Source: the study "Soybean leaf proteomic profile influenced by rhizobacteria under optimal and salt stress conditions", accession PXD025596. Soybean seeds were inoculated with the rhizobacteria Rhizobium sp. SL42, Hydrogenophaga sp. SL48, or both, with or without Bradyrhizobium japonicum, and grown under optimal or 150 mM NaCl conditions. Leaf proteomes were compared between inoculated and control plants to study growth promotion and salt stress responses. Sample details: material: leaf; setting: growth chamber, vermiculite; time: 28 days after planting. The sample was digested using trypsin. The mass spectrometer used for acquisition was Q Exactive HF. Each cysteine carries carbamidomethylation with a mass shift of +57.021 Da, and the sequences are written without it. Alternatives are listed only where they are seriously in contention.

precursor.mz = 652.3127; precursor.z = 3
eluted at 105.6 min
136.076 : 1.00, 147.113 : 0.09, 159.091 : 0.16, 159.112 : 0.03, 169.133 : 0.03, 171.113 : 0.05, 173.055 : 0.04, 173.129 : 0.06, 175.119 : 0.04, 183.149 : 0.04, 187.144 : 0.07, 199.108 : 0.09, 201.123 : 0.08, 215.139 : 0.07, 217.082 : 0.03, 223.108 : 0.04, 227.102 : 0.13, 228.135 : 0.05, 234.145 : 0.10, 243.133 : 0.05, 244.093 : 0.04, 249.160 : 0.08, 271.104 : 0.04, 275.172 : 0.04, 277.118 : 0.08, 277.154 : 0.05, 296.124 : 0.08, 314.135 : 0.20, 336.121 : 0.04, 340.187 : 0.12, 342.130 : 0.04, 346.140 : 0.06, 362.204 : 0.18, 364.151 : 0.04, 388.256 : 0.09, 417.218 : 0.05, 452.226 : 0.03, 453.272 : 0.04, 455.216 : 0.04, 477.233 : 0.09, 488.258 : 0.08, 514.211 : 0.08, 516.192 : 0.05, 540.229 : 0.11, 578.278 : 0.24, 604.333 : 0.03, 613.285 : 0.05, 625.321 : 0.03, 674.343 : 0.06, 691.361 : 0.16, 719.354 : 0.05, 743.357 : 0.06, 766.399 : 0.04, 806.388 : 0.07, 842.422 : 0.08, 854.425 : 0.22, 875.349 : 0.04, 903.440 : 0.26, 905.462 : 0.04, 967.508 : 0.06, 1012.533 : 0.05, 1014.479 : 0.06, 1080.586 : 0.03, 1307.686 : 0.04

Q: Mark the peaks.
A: 147.113: y1, 234.145: y2, 362.204: y4, 477.233: y5, 578.278: y6, 691.361: y7, 854.425: y8, 967.508: y9, 1080.586: y10, 173.055: b2, 336.121: b3, 875.349: b8, 674.343: y7-NH3, 171.113: internal PT-CO, 187.144: internal LT-CO, 199.108: internal PT, 215.139: internal LT, 217.082: internal TD, 227.102: internal PE, 243.133: internal EL, 244.093: internal DGA, 249.160: internal IY-CO, 277.154: internal IY, 296.124: internal PTD-H2O, 314.135: internal PTD, 340.187: internal PEL, 342.130: internal DPE, 453.272: internal PELI, 455.216: internal DPEL, 540.229: internal PTDPE, 136.076: imm. Y

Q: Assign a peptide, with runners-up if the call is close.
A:
* DGYPTDPELIYLTDGASK, probability 99%
Probable second peptide in the scan: TKPETGEVIGVFESVQPSDTDLGAK, 4+, precursor 651.83. Ions: 275.172: y3, 388.256: y4, 604.333: y6, 719.354: y7, 743.357: b7, 806.388: y8, 842.422: b8, 903.440: y9, 1012.533: b10